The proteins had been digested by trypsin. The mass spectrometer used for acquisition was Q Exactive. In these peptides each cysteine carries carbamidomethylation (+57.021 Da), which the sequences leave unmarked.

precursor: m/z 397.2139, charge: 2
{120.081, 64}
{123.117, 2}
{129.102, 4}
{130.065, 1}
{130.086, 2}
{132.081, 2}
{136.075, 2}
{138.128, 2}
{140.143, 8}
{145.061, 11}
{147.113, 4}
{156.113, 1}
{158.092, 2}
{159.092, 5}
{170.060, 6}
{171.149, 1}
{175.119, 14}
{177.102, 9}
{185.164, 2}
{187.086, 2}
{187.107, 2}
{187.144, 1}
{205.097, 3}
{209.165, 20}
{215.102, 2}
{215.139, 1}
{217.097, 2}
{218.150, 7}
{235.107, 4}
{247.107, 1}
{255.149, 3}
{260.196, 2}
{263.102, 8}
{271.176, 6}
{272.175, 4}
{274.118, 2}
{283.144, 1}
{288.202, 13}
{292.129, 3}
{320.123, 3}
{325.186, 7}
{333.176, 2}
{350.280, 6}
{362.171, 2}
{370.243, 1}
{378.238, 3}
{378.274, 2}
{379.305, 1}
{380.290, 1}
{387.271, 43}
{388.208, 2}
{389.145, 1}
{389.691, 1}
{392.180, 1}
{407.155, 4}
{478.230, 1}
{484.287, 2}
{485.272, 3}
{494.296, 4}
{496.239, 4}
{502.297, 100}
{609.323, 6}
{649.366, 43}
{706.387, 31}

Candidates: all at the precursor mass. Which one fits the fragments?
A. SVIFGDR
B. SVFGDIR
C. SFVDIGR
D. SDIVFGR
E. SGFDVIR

E, that is, SGFDVIR. Match counts for b and y ions: 3 for A, 4 for B, 3 for C, 2 for D and 10 for E.

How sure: high, 99%
What each peak is: 120.081 (imm. F) | 145.061 (b(2)+) | 158.092 (y(1)-NH3+) | 175.119 (y(1)+) | 177.102 (int(GF-CO)) | 187.107 (int(DV-CO)) | 205.097 (int(GF)) | 215.102 (int(DV)) | 235.107 (int(FD-CO)) | 263.102 (int(FD)) | 271.176 (y(2)-NH3+) | 274.118 (b(3)-H2O+) | 288.202 (y(2)+) | 292.129 (b(3)+) | 320.123 (int(GFD)) | 325.186 (y(5)++) | 362.171 (int(FDV)) | 370.243 (y(3)-NH3+) | 387.271 (y(3)+) | 388.208 (precursor-H2O++) | 389.145 (b(4)-H2O+) | 407.155 (b(4)+) | 484.287 (y(4)-H2O+) | 485.272 (y(4)-NH3+) | 502.297 (y(4)+) | 649.366 (y(5)+) | 706.387 (y(6)+)